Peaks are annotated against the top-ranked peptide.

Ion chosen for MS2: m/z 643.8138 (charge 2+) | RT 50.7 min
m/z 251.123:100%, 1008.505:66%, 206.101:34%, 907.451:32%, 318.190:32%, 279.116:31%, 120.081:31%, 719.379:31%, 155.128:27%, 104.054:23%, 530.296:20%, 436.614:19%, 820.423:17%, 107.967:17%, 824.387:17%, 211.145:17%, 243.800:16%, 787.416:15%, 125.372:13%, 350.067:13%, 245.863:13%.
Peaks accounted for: 155.128 y1+, 318.190 y2+, 719.379 y7+, 820.423 y8+, 907.451 y9+, 1008.505 y10+, 279.116 b2+, 251.123 a2+, 104.054 imm. M, 120.081 imm. F
Best hit: MFTSTGSSGLYK[Label:13C(6)15N(2)]
Confidence in the match: 0.99
Modifications: a heavy SILAC label on K12
Formula: C50[13C]6H87N11[15N]2O19S
Calculated mass: 1285.6104 Da
Error: +2.1 ppm
Intensity explained: 67%
Bonds covered: 6 of 11
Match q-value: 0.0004
Source protein: Ubiquitin-associated domain-containing protein 2 (UBAC2, Q8NBM4)
Location: 1-12
Order not fixed by the main ion series: M1-F2, G6-L10

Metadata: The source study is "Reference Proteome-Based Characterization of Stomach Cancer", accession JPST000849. Sample from Homo sapiens. Gastric cancer cell lysates mixed with a heavy SILAC-labelled reference proteome, digested, peptides fractionated, and fractions analysed by LC-MS/MS on a Q Exactive. The sample: strain: MKN-74; material: cells; health: stomach cancer; fraction: fraction 7. Digestion protease: trypsin. Acquisition: HCD on Q Exactive.